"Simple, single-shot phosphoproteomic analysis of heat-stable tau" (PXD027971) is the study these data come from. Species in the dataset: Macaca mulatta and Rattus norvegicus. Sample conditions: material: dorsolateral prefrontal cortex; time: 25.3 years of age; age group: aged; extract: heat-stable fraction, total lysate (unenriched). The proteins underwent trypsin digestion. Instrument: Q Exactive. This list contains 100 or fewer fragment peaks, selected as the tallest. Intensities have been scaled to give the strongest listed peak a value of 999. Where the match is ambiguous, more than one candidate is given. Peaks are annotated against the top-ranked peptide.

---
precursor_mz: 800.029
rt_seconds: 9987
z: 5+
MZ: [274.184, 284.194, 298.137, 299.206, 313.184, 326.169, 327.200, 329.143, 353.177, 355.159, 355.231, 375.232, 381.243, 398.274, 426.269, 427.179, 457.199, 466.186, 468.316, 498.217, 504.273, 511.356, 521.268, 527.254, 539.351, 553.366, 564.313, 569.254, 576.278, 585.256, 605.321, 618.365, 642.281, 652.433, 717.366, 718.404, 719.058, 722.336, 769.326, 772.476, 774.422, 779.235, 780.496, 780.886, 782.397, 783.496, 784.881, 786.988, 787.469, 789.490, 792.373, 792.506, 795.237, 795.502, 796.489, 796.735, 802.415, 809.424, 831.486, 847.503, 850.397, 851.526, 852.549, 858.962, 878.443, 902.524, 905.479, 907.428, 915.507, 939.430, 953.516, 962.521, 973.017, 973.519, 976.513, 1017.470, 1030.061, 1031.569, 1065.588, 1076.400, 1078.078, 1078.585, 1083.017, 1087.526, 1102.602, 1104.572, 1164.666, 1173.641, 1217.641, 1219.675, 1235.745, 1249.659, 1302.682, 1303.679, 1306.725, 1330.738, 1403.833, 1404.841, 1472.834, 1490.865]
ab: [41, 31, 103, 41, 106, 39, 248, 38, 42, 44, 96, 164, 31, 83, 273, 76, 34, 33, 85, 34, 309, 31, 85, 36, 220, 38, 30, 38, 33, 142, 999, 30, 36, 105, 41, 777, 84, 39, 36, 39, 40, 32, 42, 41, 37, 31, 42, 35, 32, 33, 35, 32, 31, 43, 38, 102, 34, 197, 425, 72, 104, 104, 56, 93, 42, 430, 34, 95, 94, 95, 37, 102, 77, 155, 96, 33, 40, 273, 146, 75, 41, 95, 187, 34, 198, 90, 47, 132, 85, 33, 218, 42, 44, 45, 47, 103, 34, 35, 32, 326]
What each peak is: 605.321 y5, 718.404 y6, 902.524 y8, 831.486 y7, 1490.865 b15, 504.273 y4, 1031.569 y9, 426.269 b5, 327.200 b4, 539.351 b6, 1235.745 b12, 1102.602 y10, 375.232 y3, 585.256 int. PSGSQQ, 1173.641 y11, 313.184 int. LQA, 652.433 b7, 851.526 b9, 298.137 int. PAE, 355.231 int. LLQ, 521.268 int. PASPPA, 398.274 a5, 427.179 int. PAEE, 1303.679 y12 13C, 355.159 int. GPAE, 1302.682 y12, 780.496 b8, 353.177 int. PASP, 299.206 a4, 274.184 y2, 569.254 int. PAEEAA, 329.143 int. PSGS, 1404.841 b14 13C, 498.217 int. PAEEA, 1403.833 b14, 457.199 int. PSGSQ, 1472.834 b15-H2O, 511.356 a6, 284.194 int. AVL, 618.365 b12 2+
Plausible peptides: {"ALAAVLLQALDRPASPPAPSGSQQGPAEEAAEALLTETVR": 0.99}
Modifications: none
Calculated mass: 3995.0964 Da
Share of listed intensity explained: 64%
Backbone bonds with an ion: 20 of 39
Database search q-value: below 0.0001
Residues whose order the peaks leave open: A1-A4, L10-R12, P13-A14, P16-E28, V39-R40